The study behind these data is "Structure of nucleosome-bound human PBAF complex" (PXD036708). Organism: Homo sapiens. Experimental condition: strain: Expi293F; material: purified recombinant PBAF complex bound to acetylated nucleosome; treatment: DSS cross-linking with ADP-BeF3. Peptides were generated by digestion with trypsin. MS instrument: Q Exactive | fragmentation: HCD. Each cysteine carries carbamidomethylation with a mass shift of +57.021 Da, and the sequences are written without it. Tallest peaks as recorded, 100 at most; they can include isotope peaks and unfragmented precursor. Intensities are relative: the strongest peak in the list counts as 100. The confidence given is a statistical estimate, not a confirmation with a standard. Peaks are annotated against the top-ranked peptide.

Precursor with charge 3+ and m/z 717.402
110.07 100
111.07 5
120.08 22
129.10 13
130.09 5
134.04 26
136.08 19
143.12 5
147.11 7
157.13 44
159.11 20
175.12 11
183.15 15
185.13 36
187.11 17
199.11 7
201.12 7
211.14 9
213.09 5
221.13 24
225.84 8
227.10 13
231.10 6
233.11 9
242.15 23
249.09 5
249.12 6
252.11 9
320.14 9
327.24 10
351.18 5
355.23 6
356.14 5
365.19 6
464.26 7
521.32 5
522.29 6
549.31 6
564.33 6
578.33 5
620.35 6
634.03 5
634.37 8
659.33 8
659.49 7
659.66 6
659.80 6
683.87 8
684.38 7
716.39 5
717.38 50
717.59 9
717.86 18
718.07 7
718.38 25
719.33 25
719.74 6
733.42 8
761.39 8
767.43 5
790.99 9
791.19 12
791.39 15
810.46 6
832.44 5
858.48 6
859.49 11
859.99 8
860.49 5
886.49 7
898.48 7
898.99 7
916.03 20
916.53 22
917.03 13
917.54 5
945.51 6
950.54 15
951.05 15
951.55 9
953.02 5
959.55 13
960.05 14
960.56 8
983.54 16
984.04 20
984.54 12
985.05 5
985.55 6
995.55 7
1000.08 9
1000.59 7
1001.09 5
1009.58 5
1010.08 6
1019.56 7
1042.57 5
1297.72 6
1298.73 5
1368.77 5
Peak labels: 110.07 (immonium H); 157.13 (a2); 185.13 (b2); 134.04 (y1); 242.15 (b3); 916.53 (b17²⁺ isotope); 916.03 (b17²⁺); 159.11 (SV-CO internal); 984.04 (y18²⁺ isotope); 187.11 (SV internal); 983.54 (y18²⁺); 951.05 (b18-H2O²⁺ isotope); 950.54 (b18-H2O²⁺); 183.15 (PI-CO internal); 960.05 (b18²⁺ isotope); 917.03 (b17²⁺ 2nd isotope); 959.55 (b18²⁺); 984.54 (y18²⁺ 2nd isotope); 859.49 (b16²⁺); 327.24 (a4); 211.14 (PI internal); 320.14 (y3); 1000.08 (b19-H2O²⁺); 233.11 (y2); 951.55 (b18-H2O²⁺ 2nd isotope); 252.11 (NH internal); 859.99 (b16²⁺ isotope); 960.56 (b18²⁺ 2nd isotope); 733.42 (b7); 898.48 (y16²⁺); 1000.59 (b19-H2O²⁺ isotope); 995.55 (y9); 898.99 (y16²⁺ isotope); 201.12 (IS internal); 464.26 (b9-H2O²⁺); 355.23 (b4); 945.51 (b9); 365.19 (INH internal); 522.29 (PDPIV internal); 213.09 (PD internal); 860.49 (b16²⁺ 2nd isotope); 111.07 (immonium H isotope); 351.18 (NHV internal); 1001.09 (b19-H2O²⁺ 2nd isotope); 1042.57 (b10); 578.33 (b11²⁺); 985.05 (y18²⁺ 3rd isotope)
ID: LAGLLQHPDPIVINHVISVD (confidence 99%)
Modifications: none
Calculated monoisotopic mass: 2149.1895 Da
Explained intensity: 56%
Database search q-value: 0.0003
Protein: SWI/SNF-related matrix-associated actin-dependent regulator of chromatin subfamily D member 2 (SMARCD2, Q92925)
Position in protein: 377-396
Species: Homo sapiens
Precursor neutral mass: 2149.184 Da
Specificity: one end was not made by the enzyme
Stretches of unproven order: L1-A2, L5-H7, P8-D9, V12-V16